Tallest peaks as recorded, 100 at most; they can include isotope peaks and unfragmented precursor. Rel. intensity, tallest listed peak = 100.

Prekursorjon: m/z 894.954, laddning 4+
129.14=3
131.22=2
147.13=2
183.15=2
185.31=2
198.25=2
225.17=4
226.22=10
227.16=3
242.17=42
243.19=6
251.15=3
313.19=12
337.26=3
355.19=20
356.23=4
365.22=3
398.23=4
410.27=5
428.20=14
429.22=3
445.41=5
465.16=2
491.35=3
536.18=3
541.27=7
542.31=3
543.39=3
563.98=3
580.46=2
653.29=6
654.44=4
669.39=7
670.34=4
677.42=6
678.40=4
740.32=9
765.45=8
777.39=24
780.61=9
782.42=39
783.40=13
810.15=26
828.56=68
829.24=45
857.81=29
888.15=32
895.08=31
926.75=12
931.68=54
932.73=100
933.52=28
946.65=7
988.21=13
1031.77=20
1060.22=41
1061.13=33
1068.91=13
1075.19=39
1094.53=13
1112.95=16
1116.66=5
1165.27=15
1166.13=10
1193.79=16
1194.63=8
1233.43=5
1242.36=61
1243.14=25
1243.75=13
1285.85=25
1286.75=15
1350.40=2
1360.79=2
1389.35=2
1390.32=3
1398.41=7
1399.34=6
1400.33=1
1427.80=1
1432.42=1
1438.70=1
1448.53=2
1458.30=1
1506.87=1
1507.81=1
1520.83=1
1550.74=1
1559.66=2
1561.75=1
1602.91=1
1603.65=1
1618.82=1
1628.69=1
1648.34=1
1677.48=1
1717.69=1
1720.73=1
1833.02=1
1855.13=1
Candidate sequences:
* IQIPDSQPQSPGPLGSLSGVGSSGGLSNRNEDNALK (99%)
Monoisotopic mass: 3575.7816 Da | Backbone bonds with an ion: 16 of 35 | Protein: WD repeat-containing protein 81 (Wdr81, Q5ND34) | Protein positions: 1561-1596 | Precursor neutral mass: 3575.787 Da | Order not fixed by the main ion series: I1-Q2, P4-Q7, P8-Q9, G19-V20, G21-D32, N33-L35
Ion assignments:
| m/z | ion |
|---|---|
| 147.13 | y1 |
| 445.41 | y4 |
| 1618.82 | y16 |
| 810.15 | y16^2+ |
| 888.15 | y18^2+ |
| 931.68 | y19^2+ |
| 988.21 | y20^2+ |
| 1031.77 | y21^2+ |
| 1060.22 | y22^2+ |
| 1116.66 | y23^2+ |
| 1165.27 | y24^2+ |
| 777.39 | y24^3+ |
| 1193.79 | y25^2+ |
| 1242.36 | y26^2+ |
| 828.56 | y26^3+ |
| 1285.85 | y27^2+ |
| 857.81 | y27^3+ |
| 1398.41 | y29^2+ |
| 932.73 | y29^3+ |
| 1075.19 | y33^3+ |
| 1112.95 | y34^3+ |
| 242.17 | b2 |
| 355.19 | b3 |
| 782.42 | b7 |
| 1094.53 | b10 |
| 129.14 | y1-H2O |
| 313.19 | y3-H2O |
| 428.20 | y4-NH3 |
| 1389.35 | y29-H2O^2+ |
| 926.75 | y29-H2O^3+ |
| 225.17 | b2-NH3 |
| 337.26 | b3-H2O |
| 765.45 | b7-NH3 |
| 1243.75 | b27-H2O^2+ |
| 356.23 | b3 iso1 |
| 429.22 | y4-NH3 iso1 |
| 783.40 | b7 iso1 |

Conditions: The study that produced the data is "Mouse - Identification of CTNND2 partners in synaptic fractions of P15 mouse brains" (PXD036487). This one is from Mus musculus. Sample conditions: strain: Swiss; material: brain synaptic membrane fraction; time: postnatal day 15. The peptides result from digestion with trypsin. These are HCD spectra acquired on Orbitrap Fusion. Fragment tolerance: 0.5 m/z.